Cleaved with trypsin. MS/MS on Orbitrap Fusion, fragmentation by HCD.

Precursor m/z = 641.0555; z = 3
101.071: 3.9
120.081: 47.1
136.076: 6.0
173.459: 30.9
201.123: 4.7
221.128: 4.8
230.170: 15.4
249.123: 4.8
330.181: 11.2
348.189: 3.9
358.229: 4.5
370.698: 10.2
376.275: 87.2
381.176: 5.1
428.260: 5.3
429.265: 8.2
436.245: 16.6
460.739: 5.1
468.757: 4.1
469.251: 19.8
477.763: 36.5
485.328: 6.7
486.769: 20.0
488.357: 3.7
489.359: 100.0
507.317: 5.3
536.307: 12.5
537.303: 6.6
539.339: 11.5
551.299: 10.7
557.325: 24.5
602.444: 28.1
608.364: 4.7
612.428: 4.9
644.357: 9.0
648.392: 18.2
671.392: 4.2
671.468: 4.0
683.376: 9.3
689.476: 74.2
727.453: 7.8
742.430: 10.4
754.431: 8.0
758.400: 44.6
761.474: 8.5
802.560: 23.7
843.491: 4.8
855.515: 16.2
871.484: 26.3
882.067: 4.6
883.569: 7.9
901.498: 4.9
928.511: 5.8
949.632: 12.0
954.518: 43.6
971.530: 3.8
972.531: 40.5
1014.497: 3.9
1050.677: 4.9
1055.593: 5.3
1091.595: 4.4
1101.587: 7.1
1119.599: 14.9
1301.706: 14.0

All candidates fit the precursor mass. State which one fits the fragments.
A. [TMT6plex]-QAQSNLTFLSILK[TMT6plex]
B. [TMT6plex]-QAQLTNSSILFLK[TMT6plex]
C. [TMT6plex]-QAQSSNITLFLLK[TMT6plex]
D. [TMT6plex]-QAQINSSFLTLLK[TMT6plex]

A ([TMT6plex]-QAQSNLTFLSILK[TMT6plex]).

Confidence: almost certain
Assigned peaks:
  101.071 imm. Q
  120.081 imm. F
  201.123 LS internal
  221.128 TF-28 internal
  230.170 whole tag
  249.123 TF internal
  330.181 FLS-18 internal
  348.189 FLS internal
  358.229 b1
  376.275 y1
  429.265 b2
  489.359 y2
  557.325 b3
  602.444 y3
  644.357 b4
  671.468 y4-18
  689.476 y4
  758.400 b5
  802.560 y5
  843.491 a6
  871.484 b6
  949.632 y6
  954.518 b7-18
  972.531 b7
  1050.677 y7
  1101.587 b8-18
  1119.599 b8
  1301.706 b10-18
Likely also present: [TMT6plex]-AELAGALAEMETMK[TMT6plex]/3 at m/z 641.68, with y2 507.317, y3 608.364, b5 671.392, b6 742.430, b7 855.515, b9 1055.593